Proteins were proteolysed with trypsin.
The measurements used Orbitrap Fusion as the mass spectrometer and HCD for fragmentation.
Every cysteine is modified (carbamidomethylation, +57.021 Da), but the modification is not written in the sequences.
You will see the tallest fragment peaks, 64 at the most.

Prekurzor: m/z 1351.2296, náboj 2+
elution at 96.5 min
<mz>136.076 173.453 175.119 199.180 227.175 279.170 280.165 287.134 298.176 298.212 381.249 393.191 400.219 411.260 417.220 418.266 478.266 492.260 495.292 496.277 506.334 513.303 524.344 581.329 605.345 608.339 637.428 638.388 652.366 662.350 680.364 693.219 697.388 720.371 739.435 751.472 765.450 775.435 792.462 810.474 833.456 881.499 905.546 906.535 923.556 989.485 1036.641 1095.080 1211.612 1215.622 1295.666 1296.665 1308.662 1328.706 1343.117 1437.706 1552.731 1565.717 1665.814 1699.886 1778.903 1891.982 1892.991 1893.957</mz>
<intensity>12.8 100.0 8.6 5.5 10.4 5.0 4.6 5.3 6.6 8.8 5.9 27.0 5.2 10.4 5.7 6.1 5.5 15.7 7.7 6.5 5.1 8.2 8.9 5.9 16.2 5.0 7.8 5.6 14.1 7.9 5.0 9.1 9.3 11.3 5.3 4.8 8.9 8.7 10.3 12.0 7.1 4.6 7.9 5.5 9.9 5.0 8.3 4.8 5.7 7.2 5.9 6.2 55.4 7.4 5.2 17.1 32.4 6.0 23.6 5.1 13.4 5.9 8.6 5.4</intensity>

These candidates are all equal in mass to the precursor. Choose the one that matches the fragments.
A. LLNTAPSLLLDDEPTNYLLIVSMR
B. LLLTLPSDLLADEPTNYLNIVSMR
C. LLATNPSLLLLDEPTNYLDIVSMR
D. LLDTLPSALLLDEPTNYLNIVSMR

The answer is C.

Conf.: 0.99
Marked peaks: 1308.662 is y11, 1552.731 is y13, 393.191 is y3, 1665.814 is y14, 1437.706 is y12, 605.345 is y5, 492.260 is y4, 1778.903 is y15, 136.076 is Imm-Y, 810.474 is b8, 720.371 is y6, 227.175 is b2, 411.260 is int PSLL, 792.462 is b8-H2O, 923.556 is b9, 697.388 is b7, 524.344 is int PSLLL, 298.212 is b3, 175.119 is y1, 1892.991 is y16 isotope, 1036.641 is b10, 513.303 is b5, 905.546 is b9-H2O, 637.428 is int PSLLLL, 495.292 is b5-H2O, 833.456 is y7, 298.176 is int PSL, 496.277 is b5-NH3, 381.249 is b4-H2O, 1891.982 is y16, 1211.612 is y10, 906.535 is b9-NH3, 199.180 is a2, 287.134 is int ATN, 400.219 is int LATN, 680.364 is b7-NH3, 1095.080 is y19 2+, 280.165 is int PSL-H2O
Apparently also in the isolation window: QMYDGDMYGSGAVLSEAYIAYTIGK, 2+, precursor 1352.12. Ions: 418.266 is y4, 581.329 is y5, 652.366 is y6, 765.450 is y7, 1215.622 is y11, 1328.706 is y12, 1699.886 is y17